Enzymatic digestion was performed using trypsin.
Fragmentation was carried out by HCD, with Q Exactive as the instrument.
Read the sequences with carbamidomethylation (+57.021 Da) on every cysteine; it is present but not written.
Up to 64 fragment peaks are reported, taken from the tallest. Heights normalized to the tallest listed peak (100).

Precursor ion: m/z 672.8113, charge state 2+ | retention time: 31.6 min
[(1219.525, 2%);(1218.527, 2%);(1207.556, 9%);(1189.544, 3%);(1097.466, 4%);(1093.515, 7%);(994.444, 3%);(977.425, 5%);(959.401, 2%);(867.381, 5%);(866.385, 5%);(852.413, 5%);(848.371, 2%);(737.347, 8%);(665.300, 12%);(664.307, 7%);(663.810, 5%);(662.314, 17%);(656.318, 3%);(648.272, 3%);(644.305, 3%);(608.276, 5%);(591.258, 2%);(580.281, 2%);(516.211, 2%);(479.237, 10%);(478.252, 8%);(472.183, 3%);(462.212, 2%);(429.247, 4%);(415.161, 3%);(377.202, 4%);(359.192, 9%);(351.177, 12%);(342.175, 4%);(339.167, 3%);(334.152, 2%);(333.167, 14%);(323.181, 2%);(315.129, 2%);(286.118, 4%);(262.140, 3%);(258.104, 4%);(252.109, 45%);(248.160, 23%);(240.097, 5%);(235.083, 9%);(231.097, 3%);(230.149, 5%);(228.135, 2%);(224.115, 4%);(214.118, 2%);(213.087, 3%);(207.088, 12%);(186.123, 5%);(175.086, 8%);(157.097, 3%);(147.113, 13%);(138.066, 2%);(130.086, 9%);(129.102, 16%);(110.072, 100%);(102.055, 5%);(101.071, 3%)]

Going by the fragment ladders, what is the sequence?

A neutral mass of 1343.608 Da follows from the precursor at m/z 672.8113 with charge 2+.

y series, read from the C-terminus, starting from water plus a proton (19.018):
y1 147.113: +128.095 = K
y2 248.160: +101.047 = T
y3 377.202: +129.042 = E
y4 478.252: +101.050 = T
y6 737.347: +259.095 = a gap consistent with C(+57.02) + V, or M + Q
y7 866.385: +129.038 = E
y8 994.444: +128.059 = Q
y9 1093.515: +99.071 = V
y10 1207.556: +114.041 = N
Remaining mass between the last y ion and MH+: 137.06 = H

b ladder (N-terminus first), start = proton (1.007):
b2 252.109: +251.102 = a gap consistent with H + N
b3 351.177: +99.068 = V
b4 479.237: +128.060 = Q
b5 608.276: +129.039 = E
b6 665.300: +57.024 = G
b 867.381: +202.081 = a gap consistent with A + M, or T + T
b 1097.466: +230.085 = a gap consistent with E + T
From the final b ion to the full peptide (MH+, water subtracted): 229.14 = a gap consistent with K + T

The steps fix HNVQEG{202.081}TETK, where a mass stands for residues that they leave open.

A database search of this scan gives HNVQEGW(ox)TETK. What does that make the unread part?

202.081 = W(ox) (calculated 202.074)
The peptide's calculated mass is 1343.611 Da.

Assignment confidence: very likely, 90%
Fragment ions: 147.113 y1 +K, 248.160 y2 +T, 377.202 y3 +E, 478.252 y4 +T, 737.347 y6 +GW(ox), 866.385 y7 +E, 994.444 y8 +Q, 1093.515 y9 +V, 1207.556 y10 +N, 252.109 b2 +HN, 351.177 b3 +V, 479.237 b4 +Q, 608.276 b5 +E, 665.300 b6 +G, 867.381 b7 +W(ox), 1097.466 b9 +TE, 129.102 y1-H2O, 130.086 y1-NH3, 230.149 y2-H2O, 359.192 y3-H2O, 662.314 y5-H2O, 848.371 y7-H2O, 977.425 y8-NH3, 1189.544 y10-H2O, 235.083 b2-NH3, 333.167 b3-H2O, 334.152 b3-NH3, 462.212 b4-NH3, 591.258 b5-NH3, 648.272 b6-NH3, 224.115 a2, 323.181 a3, 580.281 a5, 663.810 prec-H2O(2+), 186.123 internal NV-CO, 213.087 internal TE-H2O, 214.118 internal NV, 228.135 internal VQ, 231.097 internal TE, 315.129 internal QEG, 342.175 internal NVQ, 101.071 Imm-Q, 102.055 Imm-E, 110.072 Imm-H, 664.307 prec-H2O(2+)+i